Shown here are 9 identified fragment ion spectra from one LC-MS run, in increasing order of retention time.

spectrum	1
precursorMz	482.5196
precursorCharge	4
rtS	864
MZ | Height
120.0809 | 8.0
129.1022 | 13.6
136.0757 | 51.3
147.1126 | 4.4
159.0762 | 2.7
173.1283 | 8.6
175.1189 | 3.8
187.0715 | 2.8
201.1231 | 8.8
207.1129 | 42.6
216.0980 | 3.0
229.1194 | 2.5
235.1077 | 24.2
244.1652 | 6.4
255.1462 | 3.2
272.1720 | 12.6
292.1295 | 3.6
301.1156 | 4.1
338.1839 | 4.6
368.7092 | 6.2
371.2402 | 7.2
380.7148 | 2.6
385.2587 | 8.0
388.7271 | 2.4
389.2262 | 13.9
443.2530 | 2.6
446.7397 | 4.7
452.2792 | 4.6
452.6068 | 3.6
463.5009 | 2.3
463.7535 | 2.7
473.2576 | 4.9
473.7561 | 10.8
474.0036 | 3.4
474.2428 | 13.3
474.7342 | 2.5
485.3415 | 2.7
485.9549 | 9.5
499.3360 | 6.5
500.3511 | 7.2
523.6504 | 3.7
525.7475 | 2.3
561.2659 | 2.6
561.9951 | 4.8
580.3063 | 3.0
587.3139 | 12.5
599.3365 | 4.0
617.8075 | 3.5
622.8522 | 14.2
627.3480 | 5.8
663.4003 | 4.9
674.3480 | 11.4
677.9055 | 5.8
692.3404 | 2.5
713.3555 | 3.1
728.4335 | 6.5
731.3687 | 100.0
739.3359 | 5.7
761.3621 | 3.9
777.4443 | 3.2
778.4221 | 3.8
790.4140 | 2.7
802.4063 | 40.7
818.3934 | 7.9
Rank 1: NEDLTGGKVKGEDVIKPK
Confidence in the match: strong, 90%
Peaks accounted for:
| m/z | ion |
|---|---|
| 147.1126 | y1 |
| 244.1652 | y2 |
| 485.3415 | y4 |
| 443.2530 | y8++ |
| 677.9055 | y13++ |
| 452.2792 | y13+++ |
| 728.4335 | y14++ |
| 485.9549 | y14+++ |
| 523.6504 | y15+++ |
| 561.9951 | y16+++ |
| 129.1022 | y1-H2O |
| 713.3555 | b14-NH3++ |
| 216.0980 | a2 |
Probable second peptide in the scan: YAGSSDLPR (2+), giving y1 175.1189, b2 235.1077, y2 272.1720, b3 292.1295, y5 587.3139, y6 674.3480, y7 731.3687, y8 802.4063

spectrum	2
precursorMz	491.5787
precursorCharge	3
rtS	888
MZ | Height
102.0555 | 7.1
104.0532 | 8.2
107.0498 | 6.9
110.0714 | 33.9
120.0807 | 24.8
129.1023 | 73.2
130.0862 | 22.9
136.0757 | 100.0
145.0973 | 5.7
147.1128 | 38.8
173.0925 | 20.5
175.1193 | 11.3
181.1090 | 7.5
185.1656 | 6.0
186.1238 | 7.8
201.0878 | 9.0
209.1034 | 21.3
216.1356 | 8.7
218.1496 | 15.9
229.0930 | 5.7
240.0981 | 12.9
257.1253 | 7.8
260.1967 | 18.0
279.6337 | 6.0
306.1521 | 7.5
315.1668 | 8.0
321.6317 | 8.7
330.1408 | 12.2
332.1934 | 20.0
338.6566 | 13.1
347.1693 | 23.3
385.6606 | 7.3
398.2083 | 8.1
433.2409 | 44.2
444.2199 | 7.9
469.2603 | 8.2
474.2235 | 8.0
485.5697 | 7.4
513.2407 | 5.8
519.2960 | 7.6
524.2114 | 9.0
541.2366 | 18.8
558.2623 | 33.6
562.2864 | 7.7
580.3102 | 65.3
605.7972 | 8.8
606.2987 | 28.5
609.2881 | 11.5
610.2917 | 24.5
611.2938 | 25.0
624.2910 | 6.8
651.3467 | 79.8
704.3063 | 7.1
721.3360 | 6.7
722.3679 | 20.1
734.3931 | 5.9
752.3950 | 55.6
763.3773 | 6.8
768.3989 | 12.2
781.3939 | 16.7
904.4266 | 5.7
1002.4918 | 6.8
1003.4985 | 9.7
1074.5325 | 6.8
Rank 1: SKNNNYTAFTNAK
Confidence in the match: very strong, 99%
Peaks accounted for:
| m/z | ion |
|---|---|
| 147.1128 | y1 |
| 218.1496 | y2 |
| 332.1934 | y3 |
| 433.2409 | y4 |
| 580.3102 | y5 |
| 651.3467 | y6 |
| 752.3950 | y7 |
| 216.1356 | b2 |
| 444.2199 | b4 |
| 558.2623 | b5 |
| 279.6337 | b5++ |
| 129.1023 | y1-H2O |
| 130.0862 | y1-NH3 |
| 315.1668 | y3-NH3 |
| 541.2366 | b5-NH3 |
| 704.3063 | b6-NH3 |
| 485.5697 | parent-H2O+++ |
| 145.0973 | internal TA-CO |
| 173.0925 | internal TA |
| 229.0930 | internal NN |
| 120.0807 | immonium F |
| 136.0757 | immonium Y |

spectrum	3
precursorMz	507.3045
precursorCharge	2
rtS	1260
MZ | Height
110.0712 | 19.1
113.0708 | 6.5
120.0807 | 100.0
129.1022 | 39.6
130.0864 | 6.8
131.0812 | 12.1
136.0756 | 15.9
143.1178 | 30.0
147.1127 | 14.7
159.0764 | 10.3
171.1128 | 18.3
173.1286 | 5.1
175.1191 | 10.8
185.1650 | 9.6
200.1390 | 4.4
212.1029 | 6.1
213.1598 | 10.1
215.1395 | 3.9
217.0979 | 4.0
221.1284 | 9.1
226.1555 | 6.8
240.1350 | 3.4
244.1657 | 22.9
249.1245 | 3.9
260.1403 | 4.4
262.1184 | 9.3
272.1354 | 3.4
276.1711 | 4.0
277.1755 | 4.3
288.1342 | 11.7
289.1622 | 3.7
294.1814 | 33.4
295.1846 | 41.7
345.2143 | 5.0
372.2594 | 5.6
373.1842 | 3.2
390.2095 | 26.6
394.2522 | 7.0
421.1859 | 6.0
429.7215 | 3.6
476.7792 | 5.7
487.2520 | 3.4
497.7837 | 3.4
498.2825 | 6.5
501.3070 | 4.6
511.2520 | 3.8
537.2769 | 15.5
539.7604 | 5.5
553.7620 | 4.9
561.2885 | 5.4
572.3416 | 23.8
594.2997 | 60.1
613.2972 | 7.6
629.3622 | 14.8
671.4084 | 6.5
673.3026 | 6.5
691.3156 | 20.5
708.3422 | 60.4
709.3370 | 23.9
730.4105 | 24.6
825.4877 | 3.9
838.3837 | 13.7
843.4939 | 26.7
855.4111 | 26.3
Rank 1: AVLTGNLTPK
Confidence in the match: very strong, 99%
Peaks accounted for:
| m/z | ion |
|---|---|
| 147.1127 | y1 |
| 244.1657 | y2 |
| 345.2143 | y3 |
| 572.3416 | y5 |
| 629.3622 | y6 |
| 730.4105 | y7 |
| 843.4939 | y8 |
| 171.1128 | b2 |
| 129.1022 | y1-H2O |
| 130.0864 | y1-NH3 |
| 226.1555 | y2-H2O |
| 825.4877 | y8-H2O |
| 143.1178 | a2 |
Probable second peptide in the scan: GTFNGFTNR (2+), giving b2 159.0764, y1 175.1191, y2 289.1622, y3 390.2095, y4 537.2769, y5 594.2997, y6 708.3422, y7 855.4111

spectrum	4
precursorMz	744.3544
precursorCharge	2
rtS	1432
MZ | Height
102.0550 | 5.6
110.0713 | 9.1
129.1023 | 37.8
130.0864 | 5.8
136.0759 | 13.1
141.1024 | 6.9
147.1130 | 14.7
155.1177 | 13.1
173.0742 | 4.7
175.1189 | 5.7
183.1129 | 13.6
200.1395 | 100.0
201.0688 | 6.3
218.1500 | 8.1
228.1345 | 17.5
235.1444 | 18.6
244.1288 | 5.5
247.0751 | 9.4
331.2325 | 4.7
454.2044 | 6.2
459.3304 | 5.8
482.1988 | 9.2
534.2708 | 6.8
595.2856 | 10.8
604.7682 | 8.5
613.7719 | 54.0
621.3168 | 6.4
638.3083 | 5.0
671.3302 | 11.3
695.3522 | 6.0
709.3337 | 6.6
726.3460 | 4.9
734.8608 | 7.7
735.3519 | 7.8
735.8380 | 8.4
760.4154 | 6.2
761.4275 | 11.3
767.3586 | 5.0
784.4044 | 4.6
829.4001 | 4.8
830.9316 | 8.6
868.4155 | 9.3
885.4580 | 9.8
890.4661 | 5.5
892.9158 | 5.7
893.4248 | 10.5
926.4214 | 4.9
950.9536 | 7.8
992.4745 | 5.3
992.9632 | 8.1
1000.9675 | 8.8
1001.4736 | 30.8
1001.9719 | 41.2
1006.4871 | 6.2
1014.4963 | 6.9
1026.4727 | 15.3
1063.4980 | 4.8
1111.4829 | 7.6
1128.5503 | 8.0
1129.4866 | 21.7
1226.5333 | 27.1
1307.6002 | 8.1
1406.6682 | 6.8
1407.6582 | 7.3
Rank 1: MDLNETIHNC[+71.0371]VK
Confidence in the match: strong, 90%
Peaks accounted for:
| m/z | ion |
|---|---|
| 147.1130 | y1 |
| 534.2708 | y4 |
| 671.3302 | y5 |
| 784.4044 | y6 |
| 885.4580 | y7 |
| 1014.4963 | y8 |
| 1128.5503 | y9 |
| 621.3168 | y10++ |
| 247.0751 | b2 |
| 129.1023 | y1-H2O |
| 130.0864 | y1-NH3 |
| 735.3519 | parent-H2O++ |
| 735.8380 | parent-NH3++ |
| 102.0550 | immonium E |
| 110.0713 | immonium H |

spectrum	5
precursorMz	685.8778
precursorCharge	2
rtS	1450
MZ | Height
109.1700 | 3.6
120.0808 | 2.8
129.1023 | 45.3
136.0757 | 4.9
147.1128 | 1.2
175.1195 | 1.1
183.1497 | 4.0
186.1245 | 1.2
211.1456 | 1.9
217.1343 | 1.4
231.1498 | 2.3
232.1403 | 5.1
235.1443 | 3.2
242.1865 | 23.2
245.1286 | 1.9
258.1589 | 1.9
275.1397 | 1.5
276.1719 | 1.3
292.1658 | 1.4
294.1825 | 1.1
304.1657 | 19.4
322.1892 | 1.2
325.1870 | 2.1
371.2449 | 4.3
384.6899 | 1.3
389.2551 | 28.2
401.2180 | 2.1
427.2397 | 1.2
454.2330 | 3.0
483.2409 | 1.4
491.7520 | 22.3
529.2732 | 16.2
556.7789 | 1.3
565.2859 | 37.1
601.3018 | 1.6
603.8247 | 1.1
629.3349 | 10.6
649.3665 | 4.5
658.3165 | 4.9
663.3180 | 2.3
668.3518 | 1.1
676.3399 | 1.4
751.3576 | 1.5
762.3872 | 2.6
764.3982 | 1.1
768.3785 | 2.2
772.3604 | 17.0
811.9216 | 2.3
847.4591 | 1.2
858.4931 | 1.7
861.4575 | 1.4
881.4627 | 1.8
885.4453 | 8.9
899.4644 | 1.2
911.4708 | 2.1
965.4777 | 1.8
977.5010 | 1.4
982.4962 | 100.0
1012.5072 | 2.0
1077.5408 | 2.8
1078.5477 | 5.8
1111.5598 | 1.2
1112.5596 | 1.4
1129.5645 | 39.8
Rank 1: IKFPINEPAEGR
Confidence in the match: very strong, 99%
Peaks accounted for:
| m/z | ion |
|---|---|
| 175.1195 | y1 |
| 232.1403 | y2 |
| 529.2732 | y5 |
| 658.3165 | y6 |
| 772.3604 | y7 |
| 885.4453 | y8 |
| 982.4962 | y9 |
| 491.7520 | y9++ |
| 1129.5645 | y10 |
| 565.2859 | y10++ |
| 629.3349 | y11++ |
| 242.1865 | b2 |
| 389.2551 | b3 |
| 965.4777 | y9-NH3 |
| 483.2409 | y9-NH3++ |
| 1111.5598 | y10-H2O |
| 371.2449 | b3-H2O |
| 183.1497 | internal PI-CO |
| 211.1456 | internal PI |
| 217.1343 | internal FP-CO |
| 245.1286 | internal FP |
| 276.1719 | internal KF |
| 325.1870 | internal PIN |
| 454.2330 | internal PINE |
| 120.0808 | immonium F |
| 1112.5596 | y10-H2O isotope |

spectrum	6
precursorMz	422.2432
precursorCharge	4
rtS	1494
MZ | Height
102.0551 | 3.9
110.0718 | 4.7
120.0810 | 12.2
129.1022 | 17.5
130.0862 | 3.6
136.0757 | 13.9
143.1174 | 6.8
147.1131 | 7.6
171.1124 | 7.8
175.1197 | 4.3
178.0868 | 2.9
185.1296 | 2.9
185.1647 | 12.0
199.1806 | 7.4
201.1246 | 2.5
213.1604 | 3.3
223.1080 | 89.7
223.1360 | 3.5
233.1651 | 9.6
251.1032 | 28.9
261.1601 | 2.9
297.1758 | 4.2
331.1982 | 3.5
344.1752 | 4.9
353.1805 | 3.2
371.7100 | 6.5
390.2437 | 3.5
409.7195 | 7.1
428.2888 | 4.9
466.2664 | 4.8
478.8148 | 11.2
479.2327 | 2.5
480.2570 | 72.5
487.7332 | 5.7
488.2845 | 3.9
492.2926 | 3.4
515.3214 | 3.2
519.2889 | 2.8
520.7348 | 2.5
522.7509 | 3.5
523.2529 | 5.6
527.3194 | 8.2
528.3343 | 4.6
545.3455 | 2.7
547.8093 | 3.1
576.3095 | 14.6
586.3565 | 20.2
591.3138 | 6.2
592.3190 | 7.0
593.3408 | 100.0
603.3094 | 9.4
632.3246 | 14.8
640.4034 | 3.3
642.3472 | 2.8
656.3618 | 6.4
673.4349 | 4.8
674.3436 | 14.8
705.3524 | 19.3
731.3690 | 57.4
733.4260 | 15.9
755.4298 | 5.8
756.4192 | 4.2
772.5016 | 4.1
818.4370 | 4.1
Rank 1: LGKIDEVLIEGESKR
Confidence in the match: strong, 90%
Peaks accounted for:
| m/z | ion |
|---|---|
| 175.1197 | y1 |
| 390.2437 | y3 |
| 519.2889 | y4 |
| 576.3095 | y5 |
| 705.3524 | y6 |
| 353.1805 | y6++ |
| 818.4370 | y7 |
| 409.7195 | y7++ |
| 466.2664 | y8++ |
| 171.1124 | b2 |
| 527.3194 | b5 |
| 656.3618 | b6 |
| 755.4298 | b7 |
| 756.4192 | b14++ |
| 344.1752 | y6-H2O++ |
| 143.1174 | a2 |
| 102.0551 | immonium E |

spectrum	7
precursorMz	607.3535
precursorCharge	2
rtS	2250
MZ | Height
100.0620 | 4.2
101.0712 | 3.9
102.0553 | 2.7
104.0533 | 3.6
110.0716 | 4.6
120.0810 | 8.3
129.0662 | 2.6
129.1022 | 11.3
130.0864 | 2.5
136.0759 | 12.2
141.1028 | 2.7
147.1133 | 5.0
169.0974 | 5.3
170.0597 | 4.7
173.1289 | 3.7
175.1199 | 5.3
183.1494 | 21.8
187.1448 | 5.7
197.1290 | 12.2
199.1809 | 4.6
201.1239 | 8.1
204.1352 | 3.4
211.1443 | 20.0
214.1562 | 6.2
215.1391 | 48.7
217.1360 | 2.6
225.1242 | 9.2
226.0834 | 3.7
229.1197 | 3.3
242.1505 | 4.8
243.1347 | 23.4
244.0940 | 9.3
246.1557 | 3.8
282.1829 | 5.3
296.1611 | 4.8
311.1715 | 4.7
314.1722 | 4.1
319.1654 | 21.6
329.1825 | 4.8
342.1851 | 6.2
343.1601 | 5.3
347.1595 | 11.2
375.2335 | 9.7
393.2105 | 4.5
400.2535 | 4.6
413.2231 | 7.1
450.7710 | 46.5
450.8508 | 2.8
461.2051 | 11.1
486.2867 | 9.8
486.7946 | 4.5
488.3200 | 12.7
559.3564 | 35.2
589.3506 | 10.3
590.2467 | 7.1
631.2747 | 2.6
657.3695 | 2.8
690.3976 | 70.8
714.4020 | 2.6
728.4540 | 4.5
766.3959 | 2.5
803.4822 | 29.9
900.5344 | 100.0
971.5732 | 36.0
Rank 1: EIAPLMAITVR
Confidence in the match: very strong, 99%
Peaks accounted for:
| m/z | ion |
|---|---|
| 175.1199 | y1 |
| 375.2335 | y3 |
| 488.3200 | y4 |
| 559.3564 | y5 |
| 690.3976 | y6 |
| 803.4822 | y7 |
| 900.5344 | y8 |
| 450.7710 | y8++ |
| 971.5732 | y9 |
| 486.2867 | y9++ |
| 243.1347 | b2 |
| 314.1722 | b3 |
| 225.1242 | b2-H2O |
| 296.1611 | b3-H2O |
| 393.2105 | b4-H2O |
| 102.0553 | a1 |
| 215.1391 | a2 |
| 141.1028 | internal AP-CO |
| 169.0974 | internal AP |
| 173.1289 | internal TV-CO |
| 183.1494 | internal PL-CO |
| 201.1239 | internal TV |
| 211.1443 | internal PL |
| 282.1829 | internal IAP |
| 342.1851 | internal PLM |
| 413.2231 | internal APLM |
| 104.0533 | immonium M |

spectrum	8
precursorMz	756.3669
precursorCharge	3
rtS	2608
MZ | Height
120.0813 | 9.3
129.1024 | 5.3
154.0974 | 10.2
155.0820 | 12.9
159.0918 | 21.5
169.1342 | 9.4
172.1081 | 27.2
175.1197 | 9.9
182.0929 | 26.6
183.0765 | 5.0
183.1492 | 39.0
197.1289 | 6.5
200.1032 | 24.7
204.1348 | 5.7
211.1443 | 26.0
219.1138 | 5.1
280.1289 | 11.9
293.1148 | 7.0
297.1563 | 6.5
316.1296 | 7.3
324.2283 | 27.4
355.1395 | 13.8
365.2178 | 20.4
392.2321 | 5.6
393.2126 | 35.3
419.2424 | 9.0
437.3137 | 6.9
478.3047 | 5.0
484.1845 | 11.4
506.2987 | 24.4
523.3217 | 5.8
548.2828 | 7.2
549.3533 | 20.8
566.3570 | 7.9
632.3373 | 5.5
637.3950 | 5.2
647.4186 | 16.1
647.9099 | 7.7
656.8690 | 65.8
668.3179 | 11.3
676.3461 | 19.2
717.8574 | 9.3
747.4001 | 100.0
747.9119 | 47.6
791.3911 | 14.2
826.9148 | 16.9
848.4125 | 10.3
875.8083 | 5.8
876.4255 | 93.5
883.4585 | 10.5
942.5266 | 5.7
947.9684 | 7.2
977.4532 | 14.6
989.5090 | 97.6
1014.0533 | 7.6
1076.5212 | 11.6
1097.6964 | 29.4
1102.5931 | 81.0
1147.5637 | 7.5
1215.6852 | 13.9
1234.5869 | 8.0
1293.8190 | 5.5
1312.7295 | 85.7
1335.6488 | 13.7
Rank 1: EGWELAFVTSAVESEAGKGDGK
Confidence in the match: very strong, 99%
Peaks accounted for:
| m/z | ion |
|---|---|
| 204.1348 | y2 |
| 632.3373 | y7 |
| 848.4125 | y9 |
| 977.4532 | y10 |
| 1076.5212 | y11 |
| 1147.5637 | y12 |
| 1234.5869 | y13 |
| 1335.6488 | y14 |
| 668.3179 | y14++ |
| 717.8574 | y15++ |
| 791.3911 | y16++ |
| 826.9148 | y17++ |
| 883.4585 | y18++ |
| 947.9684 | y19++ |
| 129.1024 | y1-H2O |
| 355.1395 | b3-H2O |
| 484.1845 | b4-H2O |
| 120.0813 | immonium F |
| 159.0918 | immonium W |
Probable second peptide in the scan: QAPILLEAQEMLR (2+), giving y1 175.1197, b2 200.1032, b3 297.1563, y3 419.2424, b5 523.3217, y4 548.2828, y5 676.3461, y7 876.4255, y8 989.5090, y9 1102.5931, y10 1215.6852, y11 1312.7295

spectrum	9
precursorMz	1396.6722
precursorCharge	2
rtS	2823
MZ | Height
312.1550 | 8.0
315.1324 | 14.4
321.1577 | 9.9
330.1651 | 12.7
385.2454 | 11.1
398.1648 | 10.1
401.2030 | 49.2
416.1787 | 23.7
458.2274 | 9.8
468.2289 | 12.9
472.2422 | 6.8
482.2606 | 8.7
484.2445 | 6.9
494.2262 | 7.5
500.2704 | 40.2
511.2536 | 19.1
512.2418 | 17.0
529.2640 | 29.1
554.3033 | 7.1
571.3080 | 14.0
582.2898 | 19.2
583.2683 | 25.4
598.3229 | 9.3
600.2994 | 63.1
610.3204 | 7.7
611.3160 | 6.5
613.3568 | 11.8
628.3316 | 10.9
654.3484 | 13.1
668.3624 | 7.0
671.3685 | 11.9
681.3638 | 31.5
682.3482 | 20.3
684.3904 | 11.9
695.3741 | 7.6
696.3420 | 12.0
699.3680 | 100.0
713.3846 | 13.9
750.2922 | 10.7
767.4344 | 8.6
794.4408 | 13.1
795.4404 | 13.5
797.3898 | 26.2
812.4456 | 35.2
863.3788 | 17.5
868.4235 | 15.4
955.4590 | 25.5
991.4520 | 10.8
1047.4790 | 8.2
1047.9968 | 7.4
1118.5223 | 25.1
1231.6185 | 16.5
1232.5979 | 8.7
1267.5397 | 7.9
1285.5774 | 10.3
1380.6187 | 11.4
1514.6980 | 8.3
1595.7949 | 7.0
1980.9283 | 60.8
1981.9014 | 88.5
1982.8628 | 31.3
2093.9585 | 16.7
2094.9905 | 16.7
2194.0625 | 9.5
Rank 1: AQDTLAVIPDSSYAEIYSATIDFC[+71.0371]K
Confidence in the match: strong, 90%
Peaks accounted for:
| m/z | ion |
|---|---|
| 321.1577 | y2 |
| 468.2289 | y3 |
| 696.3420 | y5 |
| 797.3898 | y6 |
| 868.4235 | y7 |
| 955.4590 | y8 |
| 1118.5223 | y9 |
| 1231.6185 | y10 |
| 2093.9585 | y18 |
| 315.1324 | b3 |
| 416.1787 | b4 |
| 529.2640 | b5 |
| 600.2994 | b6 |
| 699.3680 | b7 |
| 812.4456 | b8 |
| 398.1648 | b4-H2O |
| 511.2536 | b5-H2O |
| 512.2418 | b5-NH3 |
| 582.2898 | b6-H2O |
| 583.2683 | b6-NH3 |
| 681.3638 | b7-H2O |
| 682.3482 | b7-NH3 |
| 794.4408 | b8-H2O |
| 312.1550 | internal DTL-H2O |
| 330.1651 | internal DTL |
| 385.2454 | internal TLAV |
| 401.2030 | internal DTLA |
| 458.2274 | internal QDTL |
| 795.4404 | b8-H2O isotope |

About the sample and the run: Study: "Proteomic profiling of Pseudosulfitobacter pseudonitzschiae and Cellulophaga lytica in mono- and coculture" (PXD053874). Species listed for the study: Cellulophaga lytica and Pseudosulfitobacter pseudonitzschiae. Sample conditions: material: cells from agar colonies; medium: RMAR agar (1.2% agar). The peptides result from digestion with trypsin. For these measurements the instrument was Orbitrap Exploris 480 and fragmentation was done by HCD.